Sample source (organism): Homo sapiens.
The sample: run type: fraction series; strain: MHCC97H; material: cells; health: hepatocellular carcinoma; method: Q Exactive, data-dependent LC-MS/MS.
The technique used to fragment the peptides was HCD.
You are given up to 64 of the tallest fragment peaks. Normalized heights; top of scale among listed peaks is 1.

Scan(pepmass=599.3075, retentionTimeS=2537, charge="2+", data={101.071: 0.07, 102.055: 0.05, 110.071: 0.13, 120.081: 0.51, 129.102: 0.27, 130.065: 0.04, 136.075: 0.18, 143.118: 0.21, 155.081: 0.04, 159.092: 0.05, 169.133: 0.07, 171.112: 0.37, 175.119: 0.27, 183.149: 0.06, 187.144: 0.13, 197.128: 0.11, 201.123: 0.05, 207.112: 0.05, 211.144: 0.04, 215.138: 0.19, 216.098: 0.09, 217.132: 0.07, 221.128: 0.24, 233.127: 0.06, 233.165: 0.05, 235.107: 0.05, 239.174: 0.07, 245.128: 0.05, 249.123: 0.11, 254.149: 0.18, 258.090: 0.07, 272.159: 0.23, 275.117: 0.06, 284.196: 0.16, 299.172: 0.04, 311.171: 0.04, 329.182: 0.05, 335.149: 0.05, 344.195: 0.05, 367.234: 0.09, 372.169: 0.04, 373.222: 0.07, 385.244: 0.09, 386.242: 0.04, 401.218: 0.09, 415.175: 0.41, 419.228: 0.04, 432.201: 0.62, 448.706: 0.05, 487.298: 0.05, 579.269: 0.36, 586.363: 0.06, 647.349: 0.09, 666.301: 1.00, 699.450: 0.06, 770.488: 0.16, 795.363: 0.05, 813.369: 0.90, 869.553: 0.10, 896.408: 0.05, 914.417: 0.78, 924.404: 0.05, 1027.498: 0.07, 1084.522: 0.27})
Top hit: LGLTFSFPC(cam)R (99%)
Formula: C55H84N14O14S
Monoisotopic mass: 1196.6012 Da
Backbone bonds with an ion: 9 of 9
From protein: Hexokinase HKDC1 (HKDC1, Q2TB90)
Position in protein: 150-159
Protein's organism: Homo sapiens
Measured neutral mass: 1196.600 Da
What each peak is: 666.301 -> y(5), 813.369 -> y(6), 914.417 -> y(7), 432.201 -> y(3), 120.081 -> imm(F), 415.175 -> y(3)-NH3, 171.112 -> b(2), 579.269 -> y(4), 1084.522 -> y(9), 175.119 -> y(1), 221.128 -> int TF-CO, 272.159 -> int GLT, 143.118 -> a(2), 215.138 -> int LT, 254.149 -> int GLT-H2O, 284.196 -> b(3), 187.144 -> int LT-CO, 249.123 -> int TF, 197.128 -> int LT-H2O, 367.234 -> b(4)-H2O, 385.244 -> b(4), 217.132 -> int FP-CO, 1027.498 -> y(8), 258.090 -> int PC(cam), 896.408 -> y(7)-H2O, 335.149 -> y(2), 245.128 -> int FP, 235.107 -> int FS, 448.706 -> y(7)-H2O++, 795.363 -> y(6)-H2O, 207.112 -> int FS-CO, 419.228 -> int GLTF
Likely co-fragmented peptide: NTLVAIVVGVGR, charge 2, m/z 599.37; its peaks: 216.098 -> b(2), 329.182 -> b(3), 487.298 -> y(5), 586.363 -> y(6), 699.450 -> y(7), 770.488 -> y(8), 869.553 -> y(9)